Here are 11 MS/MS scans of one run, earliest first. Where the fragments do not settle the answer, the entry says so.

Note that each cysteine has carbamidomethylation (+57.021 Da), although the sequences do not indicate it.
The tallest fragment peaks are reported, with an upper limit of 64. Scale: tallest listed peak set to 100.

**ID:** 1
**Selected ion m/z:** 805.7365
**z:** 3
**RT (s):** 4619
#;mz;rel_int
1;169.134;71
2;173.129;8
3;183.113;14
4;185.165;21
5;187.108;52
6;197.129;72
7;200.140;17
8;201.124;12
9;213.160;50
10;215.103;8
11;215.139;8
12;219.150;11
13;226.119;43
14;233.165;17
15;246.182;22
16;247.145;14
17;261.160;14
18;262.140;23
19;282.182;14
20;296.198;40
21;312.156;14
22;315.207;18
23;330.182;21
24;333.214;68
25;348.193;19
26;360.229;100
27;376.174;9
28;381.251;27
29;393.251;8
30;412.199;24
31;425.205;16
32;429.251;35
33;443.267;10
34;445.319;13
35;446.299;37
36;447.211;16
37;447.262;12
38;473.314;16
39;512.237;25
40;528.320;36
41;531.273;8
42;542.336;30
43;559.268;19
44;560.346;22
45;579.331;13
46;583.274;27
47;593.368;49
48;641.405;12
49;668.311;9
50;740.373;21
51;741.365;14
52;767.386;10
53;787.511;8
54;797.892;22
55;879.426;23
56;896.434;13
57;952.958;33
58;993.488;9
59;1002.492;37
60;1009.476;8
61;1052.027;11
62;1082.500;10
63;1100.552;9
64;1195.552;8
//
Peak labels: a2 = 187.108 | b2 = 215.103 | y2 = 262.140 | int. VPV = 296.198 | b3 = 312.156 | y3 = 425.205 | int. PVVF = 443.267 | y4 = 512.237 | y5 = 583.274 | y13++ = 740.373 | y14++ = 797.892 | y15++ = 879.426 | y8 = 896.434 | y16++ = 952.958 | y17-H2O++ = 993.488 | y17++ = 1002.492 | y18++ = 1052.027 | y19++ = 1100.552 | y11 = 1195.552
Best hit: DVPVVFYN[Deamidated]RKPSDEAIASYDK at M+1 - 0.90
Formula: C109H164N26O36
Protein match: D-galactose/methyl-galactoside binding periplasmic protein MglB (mglB, D5RD12)
Taxon: Fusobacterium nucleatum

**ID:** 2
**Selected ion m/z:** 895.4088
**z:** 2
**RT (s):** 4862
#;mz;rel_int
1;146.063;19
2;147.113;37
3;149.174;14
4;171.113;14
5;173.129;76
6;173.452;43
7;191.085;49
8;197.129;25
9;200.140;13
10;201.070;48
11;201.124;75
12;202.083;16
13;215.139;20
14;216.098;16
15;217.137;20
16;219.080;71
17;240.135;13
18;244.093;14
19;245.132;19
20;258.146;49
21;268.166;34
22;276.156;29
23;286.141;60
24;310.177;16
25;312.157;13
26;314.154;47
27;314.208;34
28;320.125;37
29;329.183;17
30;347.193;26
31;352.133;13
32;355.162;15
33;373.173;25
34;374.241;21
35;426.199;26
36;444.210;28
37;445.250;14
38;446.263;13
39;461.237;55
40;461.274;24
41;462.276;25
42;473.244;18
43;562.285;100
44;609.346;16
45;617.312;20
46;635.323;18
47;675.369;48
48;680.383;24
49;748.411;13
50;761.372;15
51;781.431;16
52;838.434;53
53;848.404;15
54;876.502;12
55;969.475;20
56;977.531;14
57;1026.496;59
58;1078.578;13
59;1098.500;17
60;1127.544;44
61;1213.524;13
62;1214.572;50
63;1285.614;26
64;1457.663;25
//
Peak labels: y1 = 147.113 | int. LG = 171.113 | int. SL-CO = 173.129 | a2 = 191.085 | int. LT-H2O = 197.129 | b2-H2O = 201.070 | int. SL = 201.124 | int. LT = 215.139 | int. TN = 216.098 | b2 = 219.080 | int. GDA = 244.093 | y2-H2O = 258.146 | y2 = 276.156 | int. LGD = 286.141 | b3-H2O = 314.154 | y3-H2O = 329.183 | y3 = 347.193 | int. GMY = 352.133 | int. SLGD = 373.173 | y4-NH3 = 444.210 | y4 = 461.237 | y5 = 562.285 | y6 = 675.369 | y7 = 838.434 | y8 = 969.475 | y9 = 1026.496 | y10 = 1127.544 | y11 = 1214.572 | y12 = 1285.614 | y14 = 1457.663
Best hit: MSLGDASTGMYLTNAEK at M+1 - 0.99
Formula: C74H121N19O28S2
Protein match: Outer membrane autotransporter barrel domain protein (HMPREF0397_0489, D5RBA4)
Taxon: Fusobacterium nucleatum

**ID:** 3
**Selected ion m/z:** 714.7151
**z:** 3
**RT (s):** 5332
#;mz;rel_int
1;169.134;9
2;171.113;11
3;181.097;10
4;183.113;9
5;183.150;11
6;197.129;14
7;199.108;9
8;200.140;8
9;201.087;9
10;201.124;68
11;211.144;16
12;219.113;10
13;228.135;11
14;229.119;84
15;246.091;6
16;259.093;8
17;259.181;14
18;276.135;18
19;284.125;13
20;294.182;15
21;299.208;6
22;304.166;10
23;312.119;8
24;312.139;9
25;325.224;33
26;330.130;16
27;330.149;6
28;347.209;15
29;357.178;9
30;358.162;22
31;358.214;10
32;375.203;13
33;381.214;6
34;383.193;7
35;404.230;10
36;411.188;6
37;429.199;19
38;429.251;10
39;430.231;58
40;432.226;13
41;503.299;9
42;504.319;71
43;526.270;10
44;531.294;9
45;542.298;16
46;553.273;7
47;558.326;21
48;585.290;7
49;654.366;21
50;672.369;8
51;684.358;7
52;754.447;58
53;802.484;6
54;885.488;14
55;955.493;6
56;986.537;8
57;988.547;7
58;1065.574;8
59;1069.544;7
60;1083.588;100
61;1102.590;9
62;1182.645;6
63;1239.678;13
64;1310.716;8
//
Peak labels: int. VP-CO = 169.134 | int. AV = 171.113 | int. PT-H2O = 181.097 | int. VP = 197.129 | int. PT = 199.108 | int. EA = 201.087 | a2 = 201.124 | int. FA = 219.113 | int. AVG = 228.135 | b2 = 229.119 | int. EE = 259.093 | int. FAG = 276.135 | int. PGE = 284.125 | int. GVF = 304.166 | int. EEA-H2O = 312.119 | int. PTM-H2O = 312.139 | int. PVK = 325.224 | int. EEA = 330.130 | int. PTM = 330.149 | int. EAVG = 357.178 | b3 = 358.162 | int. GVFA = 375.203 | b4-H2O = 411.188 | b4 = 429.199 | y4 = 430.231 | int. PTMPV = 526.270 | y10++ = 542.298 | y5 = 558.326 | b6 = 585.290 | int. PTMPVK = 654.366 | b7 = 684.358 | y7 = 754.447 | y8 = 885.488 | y9 = 986.537 | y10-H2O = 1065.574 | y10 = 1083.588 | y12 = 1239.678 | y13 = 1310.716
Best hit: VEEAVGVFAGVPTMPVKPGEK at M+1 - 0.99
Formula: C97H157N23O29S
Protein match: Outer membrane autotransporter barrel domain protein (HMPREF0397_0489, D5RBA4)
Taxon: Fusobacterium nucleatum

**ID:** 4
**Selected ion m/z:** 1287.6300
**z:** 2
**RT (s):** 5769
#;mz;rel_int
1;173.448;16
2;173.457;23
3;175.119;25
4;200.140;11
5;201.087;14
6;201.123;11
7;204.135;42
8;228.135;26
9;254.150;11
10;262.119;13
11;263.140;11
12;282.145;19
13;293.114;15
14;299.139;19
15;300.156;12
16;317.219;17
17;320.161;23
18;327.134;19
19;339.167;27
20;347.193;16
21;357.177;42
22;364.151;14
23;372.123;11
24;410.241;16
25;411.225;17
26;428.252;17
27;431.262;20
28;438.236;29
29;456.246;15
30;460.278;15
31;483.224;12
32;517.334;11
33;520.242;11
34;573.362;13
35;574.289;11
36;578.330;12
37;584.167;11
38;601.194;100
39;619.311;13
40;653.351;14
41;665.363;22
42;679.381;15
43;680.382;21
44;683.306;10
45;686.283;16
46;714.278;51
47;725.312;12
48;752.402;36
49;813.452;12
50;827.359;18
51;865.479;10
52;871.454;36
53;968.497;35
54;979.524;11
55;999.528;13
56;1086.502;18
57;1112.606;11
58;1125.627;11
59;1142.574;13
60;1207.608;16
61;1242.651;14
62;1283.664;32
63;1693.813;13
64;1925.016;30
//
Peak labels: b2 = 201.087 | y2 = 204.135 | int. AVG = 228.135 | b3-H2O = 282.145 | b3 = 300.156 | y3 = 317.219 | int. GVY = 320.161 | b4-H2O = 339.167 | b4 = 357.177 | a5 = 428.252 | y4 = 431.262 | b5-H2O = 438.236 | b5 = 456.246 | int. GVYY = 483.224 | y5 = 578.330 | b6 = 619.311 | y6 = 665.363 | y7 = 752.402 | y8 = 865.479 | y9 = 979.524 | y11 = 1207.608 | y17 = 1693.813
Best hit: EAVGVYYVGN[Deamidated]GGTVNNNLSSFNIGK - 0.90
Formula: C113H172N30O39
Error: +2.2 ppm
Protein match: Autotransporter beta-domain protein (HMPREF0397_1159, D5RD74)
Taxon: Fusobacterium nucleatum

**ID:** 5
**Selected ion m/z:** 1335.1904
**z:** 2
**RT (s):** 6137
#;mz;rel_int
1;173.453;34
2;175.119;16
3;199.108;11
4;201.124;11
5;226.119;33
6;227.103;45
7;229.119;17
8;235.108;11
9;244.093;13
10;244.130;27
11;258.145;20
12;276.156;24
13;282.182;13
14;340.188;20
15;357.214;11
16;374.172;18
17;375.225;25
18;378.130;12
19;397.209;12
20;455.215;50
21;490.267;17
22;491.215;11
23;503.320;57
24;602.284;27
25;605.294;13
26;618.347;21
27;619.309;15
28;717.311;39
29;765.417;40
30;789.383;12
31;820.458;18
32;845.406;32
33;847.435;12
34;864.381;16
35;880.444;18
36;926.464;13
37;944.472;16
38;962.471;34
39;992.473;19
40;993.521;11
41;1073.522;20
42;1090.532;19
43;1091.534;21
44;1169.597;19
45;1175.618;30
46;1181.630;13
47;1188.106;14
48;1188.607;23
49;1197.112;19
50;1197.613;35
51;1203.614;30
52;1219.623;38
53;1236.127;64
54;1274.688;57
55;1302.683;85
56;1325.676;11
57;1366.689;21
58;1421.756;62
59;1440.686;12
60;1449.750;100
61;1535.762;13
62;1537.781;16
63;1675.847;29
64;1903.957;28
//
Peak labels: int. PE-CO = 199.108 | int. ID-CO = 201.124 | int. PE = 227.103 | int. ID = 229.119 | int. DQ = 244.093 | int. DK = 244.130 | y2-H2O = 258.145 | y2 = 276.156 | int. PEI = 340.188 | y3-H2O = 357.214 | int. FPE = 374.172 | y3 = 375.225 | int. DFD = 378.130 | int. PEID = 455.215 | int. FDKV = 490.267 | int. IDFD = 491.215 | y4 = 503.320 | int. PEIDF = 602.284 | y5 = 618.347 | int. PEIDFD = 717.311 | y6 = 765.417 | y7 = 880.444 | b9 = 962.471 | y8 = 993.521 | b10 = 1090.532 | b10 isotope = 1091.534 | a11 = 1175.618 | b21-H2O++ = 1188.106 | b21-NH3++ = 1188.607 | b21++ = 1197.112 | b21++ isotope = 1197.613 | b11 = 1203.614 | y10 = 1219.623 | a12 = 1274.688 | b12 = 1302.683 | p-H2O++ = 1325.676 | y11 = 1366.689 | a13 = 1421.756 | b13 = 1449.750 | b15 = 1675.847 | b17 = 1903.957
Best hit: GNYSVGLRDQLVFPEIDFDKVEK at M+1 - 0.99
Formula: C121H186N30O38
Protein match: Large ribosomal subunit protein uL5 (rplE, Q8RIG8)
Taxon: Fusobacterium nucleatum

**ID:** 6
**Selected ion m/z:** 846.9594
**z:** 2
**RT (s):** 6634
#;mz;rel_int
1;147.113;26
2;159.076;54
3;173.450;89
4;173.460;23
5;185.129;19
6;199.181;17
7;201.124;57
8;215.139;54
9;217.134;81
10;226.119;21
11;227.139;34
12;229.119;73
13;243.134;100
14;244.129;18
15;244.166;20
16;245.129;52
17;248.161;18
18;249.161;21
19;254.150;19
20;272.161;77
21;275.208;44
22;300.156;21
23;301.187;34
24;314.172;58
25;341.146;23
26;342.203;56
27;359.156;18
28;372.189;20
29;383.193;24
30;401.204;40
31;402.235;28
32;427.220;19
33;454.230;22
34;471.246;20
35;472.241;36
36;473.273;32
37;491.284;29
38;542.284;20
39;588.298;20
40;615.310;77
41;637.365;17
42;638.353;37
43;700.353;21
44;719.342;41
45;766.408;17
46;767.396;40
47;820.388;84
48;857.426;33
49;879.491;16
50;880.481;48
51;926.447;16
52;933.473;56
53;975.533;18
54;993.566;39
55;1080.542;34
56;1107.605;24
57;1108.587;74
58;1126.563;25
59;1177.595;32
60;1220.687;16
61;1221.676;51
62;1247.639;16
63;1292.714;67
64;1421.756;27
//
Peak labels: y1 = 147.113 | b2 = 159.076 | a3 = 244.166 | b3-H2O = 254.150 | b3 = 272.161 | y2 = 275.208 | int. ALD = 300.156 | int. ALE = 314.172 | int. LDI = 342.203 | b4-H2O = 383.193 | b4 = 401.204 | b5-H2O = 454.230 | int. DILE = 471.246 | b5 = 472.241 | y4-H2O = 473.273 | y4 = 491.284 | y5 = 638.353 | b7 = 700.353 | y6 = 767.396 | y7 = 880.481 | y8 = 993.566 | y9 = 1108.587 | y10 = 1221.676 | y11 = 1292.714 | y12 = 1421.756
Best hit: SALEALDILEFTN[Deamidated]KK - 0.98
Formula: C76H125N17O26
Error: +3.6 ppm
Protein match: Large ribosomal subunit protein uL22 (rplV, Q8RIG0)
Taxon: Fusobacterium nucleatum

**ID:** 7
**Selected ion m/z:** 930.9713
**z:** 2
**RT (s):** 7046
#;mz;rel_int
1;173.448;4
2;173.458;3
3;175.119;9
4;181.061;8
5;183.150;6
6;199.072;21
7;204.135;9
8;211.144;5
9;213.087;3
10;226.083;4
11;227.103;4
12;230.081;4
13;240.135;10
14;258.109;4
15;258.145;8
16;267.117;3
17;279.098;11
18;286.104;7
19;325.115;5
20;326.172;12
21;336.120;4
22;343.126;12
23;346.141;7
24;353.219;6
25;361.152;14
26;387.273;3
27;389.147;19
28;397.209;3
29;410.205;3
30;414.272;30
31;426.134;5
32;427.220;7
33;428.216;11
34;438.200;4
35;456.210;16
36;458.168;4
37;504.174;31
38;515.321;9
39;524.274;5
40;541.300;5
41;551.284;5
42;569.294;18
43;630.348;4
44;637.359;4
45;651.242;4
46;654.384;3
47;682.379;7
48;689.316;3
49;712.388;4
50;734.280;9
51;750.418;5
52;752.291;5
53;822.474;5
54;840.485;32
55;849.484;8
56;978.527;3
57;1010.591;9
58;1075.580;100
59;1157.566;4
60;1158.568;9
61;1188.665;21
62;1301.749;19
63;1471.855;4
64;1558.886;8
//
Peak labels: y2 = 204.135 | b3 = 226.083 | int. TVG-H2O = 240.135 | int. TVG = 258.145 | int. PLD = 326.172 | int. GYD = 336.120 | a4 = 361.152 | b4 = 389.147 | y4 = 414.272 | int. PLDT = 427.220 | b5 = 504.174 | y5 = 515.321 | int. PLDTP = 524.274 | y6 = 630.348 | int. PLDTPI = 637.359 | b6 = 651.242 | b7-H2O = 734.280 | b7 = 752.291 | y8-H2O = 822.474 | y8 = 840.485 | y10 = 1010.591
Best hit: AD[Dehydrated]GYDFTVGIPLDTPIGK - 0.85
Formula: C86H129N19O27
Error: -1.3 ppm
Protein match: Rubredoxin (bcd, D5RDA0)
Taxon: Fusobacterium nucleatum

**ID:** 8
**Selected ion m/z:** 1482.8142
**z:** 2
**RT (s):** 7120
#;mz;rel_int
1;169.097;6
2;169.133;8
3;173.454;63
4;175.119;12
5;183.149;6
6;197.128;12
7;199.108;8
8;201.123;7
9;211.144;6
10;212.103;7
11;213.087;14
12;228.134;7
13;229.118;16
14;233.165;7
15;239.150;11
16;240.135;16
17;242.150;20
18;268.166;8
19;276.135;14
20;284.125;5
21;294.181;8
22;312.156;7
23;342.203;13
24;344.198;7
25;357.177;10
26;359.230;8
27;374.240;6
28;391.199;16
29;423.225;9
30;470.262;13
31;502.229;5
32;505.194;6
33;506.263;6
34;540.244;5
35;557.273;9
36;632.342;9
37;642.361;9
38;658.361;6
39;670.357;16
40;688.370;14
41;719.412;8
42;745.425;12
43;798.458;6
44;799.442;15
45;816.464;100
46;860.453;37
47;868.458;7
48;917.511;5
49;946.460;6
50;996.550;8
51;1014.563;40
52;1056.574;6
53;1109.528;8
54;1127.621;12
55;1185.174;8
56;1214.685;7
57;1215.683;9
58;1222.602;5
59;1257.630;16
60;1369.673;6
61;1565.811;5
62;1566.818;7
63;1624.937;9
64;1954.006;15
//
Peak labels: int. AP = 169.097 | int. PV-CO = 169.133 | int. PI-CO = 183.149 | int. PV = 197.128 | int. PT = 199.108 | a2 = 201.123 | int. PI = 211.144 | int. DP = 213.087 | int. NI = 228.134 | b2 = 229.118 | int. IQ = 242.150 | int. PVA = 268.166 | int. APD = 284.125 | int. DPV = 312.156 | b3 = 342.203 | int. DIQ = 357.177 | y3 = 374.240 | int. KFD = 391.199 | int. PDPI = 423.225 | b4 = 470.262 | int. PPTFN = 557.273 | int. PPTFNI = 670.357 | y6 = 719.412 | b6 = 745.425 | y7-H2O = 798.458 | y7-NH3 = 799.442 | y7 = 816.464 | b7 = 860.453 | y8 = 917.511 | y9-H2O = 996.550 | y9 = 1014.563 | b9 = 1056.574 | b10 = 1127.621 | y11 = 1214.685 | y11 isotope = 1215.683 | y15 = 1624.937
Best hit: IDIQKFDPVAPDPITVSLPTPPTFNIK at M+1 - 0.99
Formula: C139H219N31O40
Protein match: Autotransporter domain-containing protein (HMPREF0397_1624, D5REI9)
Taxon: Fusobacterium nucleatum

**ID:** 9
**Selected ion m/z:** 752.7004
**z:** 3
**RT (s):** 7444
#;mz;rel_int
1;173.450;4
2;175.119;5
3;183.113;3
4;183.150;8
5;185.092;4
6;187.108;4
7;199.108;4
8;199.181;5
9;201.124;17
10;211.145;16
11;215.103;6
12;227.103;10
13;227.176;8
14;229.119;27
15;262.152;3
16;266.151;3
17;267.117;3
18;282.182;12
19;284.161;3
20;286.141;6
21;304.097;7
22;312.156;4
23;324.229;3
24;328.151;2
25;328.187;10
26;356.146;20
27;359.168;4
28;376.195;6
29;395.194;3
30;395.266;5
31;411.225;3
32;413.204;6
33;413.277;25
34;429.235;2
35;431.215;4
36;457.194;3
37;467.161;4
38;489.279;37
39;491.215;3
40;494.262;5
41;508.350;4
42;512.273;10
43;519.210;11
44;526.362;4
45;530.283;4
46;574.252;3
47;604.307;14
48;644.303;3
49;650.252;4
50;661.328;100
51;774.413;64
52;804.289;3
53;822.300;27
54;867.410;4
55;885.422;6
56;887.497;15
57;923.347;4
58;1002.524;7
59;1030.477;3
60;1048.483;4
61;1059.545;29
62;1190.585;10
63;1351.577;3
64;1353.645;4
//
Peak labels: y1 = 175.119 | int. TP = 199.108 | int. II-CO = 199.181 | a2 = 201.124 | int. PE = 227.103 | int. II = 227.176 | b2 = 229.119 | y2 = 262.152 | int. GDI = 286.141 | int. TPE = 328.151 | b3 = 328.187 | int. PEE = 356.146 | y3-NH3 = 359.168 | y3 = 376.195 | b4-H2O = 411.225 | b4 = 429.235 | int. EVTT = 431.215 | int. TPEE = 457.194 | y4 = 489.279 | b5-H2O = 512.273 | int. PEEY = 519.210 | b5 = 530.283 | y5 = 604.307 | y6-NH3 = 644.303 | y6 = 661.328 | y7 = 774.413 | b8-H2O = 867.410 | b8 = 885.422 | y8 = 887.497 | y9 = 1002.524 | b9-H2O = 1030.477 | b9 = 1048.483 | y10 = 1059.545
Best hit: VEVTTPEEYM[Oxidation]GDIIGDLNSR at M+2 - 0.90
Formula: C95H152N24O37S
Protein match: Elongation factor G (fusA, Q8R602)
Taxon: Fusobacterium nucleatum

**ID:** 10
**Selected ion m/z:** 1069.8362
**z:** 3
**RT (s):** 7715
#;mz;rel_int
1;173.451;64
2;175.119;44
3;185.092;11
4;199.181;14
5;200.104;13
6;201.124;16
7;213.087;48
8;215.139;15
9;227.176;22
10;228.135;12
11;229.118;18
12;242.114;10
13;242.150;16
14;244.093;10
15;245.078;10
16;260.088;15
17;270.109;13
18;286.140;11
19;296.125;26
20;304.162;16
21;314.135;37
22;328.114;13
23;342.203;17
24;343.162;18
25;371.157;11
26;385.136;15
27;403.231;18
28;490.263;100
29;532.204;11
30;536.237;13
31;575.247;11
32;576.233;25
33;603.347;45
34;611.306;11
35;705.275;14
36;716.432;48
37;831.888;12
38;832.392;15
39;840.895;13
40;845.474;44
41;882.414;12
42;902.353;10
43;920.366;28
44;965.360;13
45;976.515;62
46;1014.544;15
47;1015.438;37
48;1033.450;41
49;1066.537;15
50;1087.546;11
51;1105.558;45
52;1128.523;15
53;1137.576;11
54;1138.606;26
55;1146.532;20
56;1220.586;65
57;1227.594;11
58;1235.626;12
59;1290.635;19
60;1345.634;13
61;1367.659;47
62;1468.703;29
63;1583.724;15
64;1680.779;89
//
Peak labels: y1 = 175.119 | int. PD-CO = 185.092 | int. LI-CO = 199.181 | int. QA = 200.104 | int. IS = 201.124 | int. PD = 213.087 | int. LI = 227.176 | int. DL = 229.118 | b3-H2O = 242.114 | int. IQ = 242.150 | int. DE = 245.078 | int. GPD = 270.109 | y2 = 304.162 | int. PDD = 328.114 | int. DLI = 342.203 | b4-H2O = 371.157 | int. GPDD = 385.136 | y3 = 403.231 | y4 = 490.263 | b5 = 536.237 | b6-H2O = 575.247 | y5 = 603.347 | y6 = 716.432 | y7 = 845.474 | b9-H2O = 902.353 | b9 = 920.366 | y8 = 976.515 | b10-H2O = 1015.438 | b10 = 1033.450 | y9-H2O = 1087.546 | y9 = 1105.558 | b11-H2O = 1128.523 | b11 = 1146.532 | y10 = 1220.586 | b13 = 1345.634 | y11 = 1367.659 | y12 = 1468.703 | y13 = 1583.724
Best hit: TGTEFGPDDLIQAYP[Oxidation]DTFDEMELISVER at M+3 - 0.90
Formula: C140H210N32O52S
Protein match: arginase (cad, D5RE99)
Taxon: Fusobacterium nucleatum

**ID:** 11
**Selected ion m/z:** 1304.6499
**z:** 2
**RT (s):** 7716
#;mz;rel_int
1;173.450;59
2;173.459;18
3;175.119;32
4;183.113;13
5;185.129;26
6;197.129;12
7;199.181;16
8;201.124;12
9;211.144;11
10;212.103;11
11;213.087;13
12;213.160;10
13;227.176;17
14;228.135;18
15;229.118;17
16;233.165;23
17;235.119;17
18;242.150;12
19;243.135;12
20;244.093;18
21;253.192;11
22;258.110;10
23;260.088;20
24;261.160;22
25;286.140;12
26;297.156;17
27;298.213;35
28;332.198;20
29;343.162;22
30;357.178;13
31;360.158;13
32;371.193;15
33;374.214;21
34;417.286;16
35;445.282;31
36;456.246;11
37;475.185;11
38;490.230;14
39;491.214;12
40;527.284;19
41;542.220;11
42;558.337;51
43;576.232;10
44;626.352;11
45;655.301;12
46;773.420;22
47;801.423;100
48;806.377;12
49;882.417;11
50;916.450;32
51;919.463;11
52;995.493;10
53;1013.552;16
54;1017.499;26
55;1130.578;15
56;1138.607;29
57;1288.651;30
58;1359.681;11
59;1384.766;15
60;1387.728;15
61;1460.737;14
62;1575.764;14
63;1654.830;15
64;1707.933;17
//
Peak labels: y1 = 175.119 | b2 = 185.129 | int. N[Deamidated]GA = 244.093 | int. ADA = 258.110 | b3 = 298.213 | int. AIF = 332.198 | int. DMI = 360.158 | int. ADAI = 371.193 | y3 = 374.214 | a4 = 417.286 | b4 = 445.282 | int. IDDM = 475.185 | int. FIDD = 491.214 | y5 = 558.337 | y8 = 801.423 | y9 = 916.450 | b8 = 919.463 | y10 = 1017.499 | y11 = 1130.578 | y13 = 1288.651 | y14 = 1359.681 | y15 = 1460.737 | y16 = 1575.764
Best hit: IAIFIDDMIDTAGTITN[Deamidated]GADAIAQR at M+1 - 0.80

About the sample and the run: organism=Fusobacterium nucleatum subsp. nucleatum ATCC 23726. Conditions of this sample: strain: ATCC 23726; material: cells; genome: NZ_CP028109.1. Cleaved with trypsin. Instrument: Orbitrap Fusion, HCD.